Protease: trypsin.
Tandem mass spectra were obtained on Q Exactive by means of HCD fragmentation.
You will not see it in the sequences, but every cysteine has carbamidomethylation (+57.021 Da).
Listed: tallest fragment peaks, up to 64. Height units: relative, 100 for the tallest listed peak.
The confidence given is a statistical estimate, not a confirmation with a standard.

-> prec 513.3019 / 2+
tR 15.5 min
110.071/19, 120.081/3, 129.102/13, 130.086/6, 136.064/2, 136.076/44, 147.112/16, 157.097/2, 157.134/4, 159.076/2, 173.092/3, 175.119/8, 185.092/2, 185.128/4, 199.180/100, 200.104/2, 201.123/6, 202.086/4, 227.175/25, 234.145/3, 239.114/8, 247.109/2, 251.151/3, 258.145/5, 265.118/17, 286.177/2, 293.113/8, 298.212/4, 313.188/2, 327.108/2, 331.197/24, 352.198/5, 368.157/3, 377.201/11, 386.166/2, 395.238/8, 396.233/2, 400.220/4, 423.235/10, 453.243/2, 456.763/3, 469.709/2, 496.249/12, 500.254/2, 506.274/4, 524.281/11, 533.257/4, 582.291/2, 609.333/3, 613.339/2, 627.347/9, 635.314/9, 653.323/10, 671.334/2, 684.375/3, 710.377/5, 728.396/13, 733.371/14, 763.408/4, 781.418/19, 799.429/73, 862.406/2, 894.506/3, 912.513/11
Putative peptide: IIATLHTEK
Match probability: 99%
Alternative assignments: none
Modifications: none; Elemental formula: C46H80N12O14; Error: -2.4 ppm; Matched intensity: 64%; Bonds covered: 6 of 8; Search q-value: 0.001; Observed mass: 1024.589 Da
Peak annotations: 199.180 [a2], 799.429 [y7], 227.175 [b2], 110.071 [immonium H], 781.418 [y7-H2O], 147.112 [y1], 728.396 [y6], 129.102 [y1-H2O], 496.249 [y4-H2O], 912.513 [y8], 377.201 [y3], 423.235 [internal ATLH], 627.347 [y5], 239.114 [internal HT], 130.086 [y1-NH3], 710.377 [y6-H2O], 352.198 [internal TLH], 258.145 [y2-H2O], 157.134 [internal IA-CO], 400.220 [y7++], 185.128 [internal IA], 298.212 [b3], 456.763 [y8++], 251.151 [internal LH], 173.092 [internal AT], 609.333 [y5-H2O], 894.506 [y8-H2O], 368.157 [internal HTE], 453.243 [internal TLHT], 286.177 [internal IAT]